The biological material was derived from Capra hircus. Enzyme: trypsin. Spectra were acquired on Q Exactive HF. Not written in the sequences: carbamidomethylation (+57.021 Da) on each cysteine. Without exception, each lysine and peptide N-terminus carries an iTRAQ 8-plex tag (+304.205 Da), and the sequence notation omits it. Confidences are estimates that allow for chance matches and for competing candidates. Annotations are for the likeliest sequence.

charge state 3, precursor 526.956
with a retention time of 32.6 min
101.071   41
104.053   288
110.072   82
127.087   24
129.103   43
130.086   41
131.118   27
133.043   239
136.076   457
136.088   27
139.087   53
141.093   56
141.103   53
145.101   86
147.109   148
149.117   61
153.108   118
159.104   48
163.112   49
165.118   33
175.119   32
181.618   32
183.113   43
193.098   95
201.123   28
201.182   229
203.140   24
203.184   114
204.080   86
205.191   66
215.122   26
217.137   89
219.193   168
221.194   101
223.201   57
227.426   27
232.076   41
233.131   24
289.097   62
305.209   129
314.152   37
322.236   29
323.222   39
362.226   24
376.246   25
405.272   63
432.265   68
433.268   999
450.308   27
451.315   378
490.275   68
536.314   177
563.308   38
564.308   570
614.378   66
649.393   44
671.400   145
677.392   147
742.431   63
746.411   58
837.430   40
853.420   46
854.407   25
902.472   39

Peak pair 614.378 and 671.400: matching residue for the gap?
A gap of 57.022 fits glycine (G), residue mass 57.021.

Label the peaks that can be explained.
- y1 +K, 451.315
- y2 +Y, 614.378
- y3 +G, 671.400
- y4 +A, 742.431
- y5 +C, 902.472
- b1 +Q, 433.268
- b2 +M, 564.308
- b3 +I, 677.392
- b4 +C, 837.430
- a1, 405.272
- a2, 536.314
- a3, 649.393
- CA-CO internal, 204.080
- CA internal, 232.076
- CAG internal, 289.097
- imm. Q, 101.071
- imm. M, 104.053
- imm. C(cam), 133.043
- imm. Y, 136.076
- cleaved tag, 305.209

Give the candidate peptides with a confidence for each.
  QMICAGYK | confident

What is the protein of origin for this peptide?
Plasma kallikrein (KLKB1, A0A452E5W4), residues 561 to 568 (other genes whose proteins hold it: 1).